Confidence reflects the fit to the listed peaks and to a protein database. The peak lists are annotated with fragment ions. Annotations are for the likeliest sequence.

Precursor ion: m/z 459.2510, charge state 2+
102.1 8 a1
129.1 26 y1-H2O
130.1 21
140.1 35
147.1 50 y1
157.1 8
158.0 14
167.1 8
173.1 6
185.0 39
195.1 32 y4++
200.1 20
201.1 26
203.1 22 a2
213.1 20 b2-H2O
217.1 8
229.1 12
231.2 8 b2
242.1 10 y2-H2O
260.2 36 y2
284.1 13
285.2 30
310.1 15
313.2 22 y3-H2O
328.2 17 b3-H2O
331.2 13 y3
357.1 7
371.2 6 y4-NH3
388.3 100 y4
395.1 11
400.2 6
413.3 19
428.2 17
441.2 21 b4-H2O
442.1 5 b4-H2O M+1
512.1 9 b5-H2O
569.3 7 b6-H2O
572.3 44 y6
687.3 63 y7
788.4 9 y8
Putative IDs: {"ETDLAGAIK": "near certain"}
Mods: none
Calculated mass: 916.4866 Da
Error: +1.0 ppm
Measured neutral mass: 916.487 Da
Order not fixed by the main ion series: L4-A5

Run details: This sample is of Salmonella phage SPN3US origin. Sample details: material: cells; medium: M9CA medium with glucose. Proteins were proteolysed with trypsin. Instrument | Orbitrap Fusion Lumos. Expect fragment mass errors of up to 0.5 m/z.